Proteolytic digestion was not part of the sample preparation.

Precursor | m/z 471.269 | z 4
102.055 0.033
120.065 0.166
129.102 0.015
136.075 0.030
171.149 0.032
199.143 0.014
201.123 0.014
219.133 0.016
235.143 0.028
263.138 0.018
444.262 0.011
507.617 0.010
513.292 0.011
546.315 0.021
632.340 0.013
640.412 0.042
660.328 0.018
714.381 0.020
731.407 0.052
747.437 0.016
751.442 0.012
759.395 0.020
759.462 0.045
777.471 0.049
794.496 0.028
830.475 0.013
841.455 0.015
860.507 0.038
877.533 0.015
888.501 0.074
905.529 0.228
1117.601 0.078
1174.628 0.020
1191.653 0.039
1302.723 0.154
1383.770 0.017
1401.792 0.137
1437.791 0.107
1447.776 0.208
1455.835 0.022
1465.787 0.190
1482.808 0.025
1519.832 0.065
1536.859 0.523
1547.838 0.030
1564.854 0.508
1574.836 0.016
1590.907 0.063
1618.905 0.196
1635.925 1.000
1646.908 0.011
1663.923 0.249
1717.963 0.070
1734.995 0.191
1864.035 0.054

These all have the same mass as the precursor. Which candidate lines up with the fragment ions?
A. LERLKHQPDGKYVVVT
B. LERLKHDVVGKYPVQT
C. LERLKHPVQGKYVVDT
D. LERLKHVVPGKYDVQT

Which one? A, LERLKHQPDGKYVVVT.

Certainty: 0.99
Peak identities:
1635.925: a14
1536.859: a13
1564.854: b13
1663.923: b14
905.529: b7
1447.776: b12-H2O
1465.787: b12
120.065: y1
1302.723: b11
1437.791: a12
1117.601: b9
888.501: b7-NH3
777.471: b6
759.462: b6-H2O
640.412: b5
102.055: y1-H2O
171.149: int(VV-CO)
136.075: immonium Y
1547.838: b13-NH3
235.143: int(YV-CO)
1174.628: b10
263.138: int(YV)
219.133: y2
747.437: y7-H2O
877.533: a7
201.123: y2-H2O
199.143: int(VV)
444.262: b7-H2O++
1646.908: b14-NH3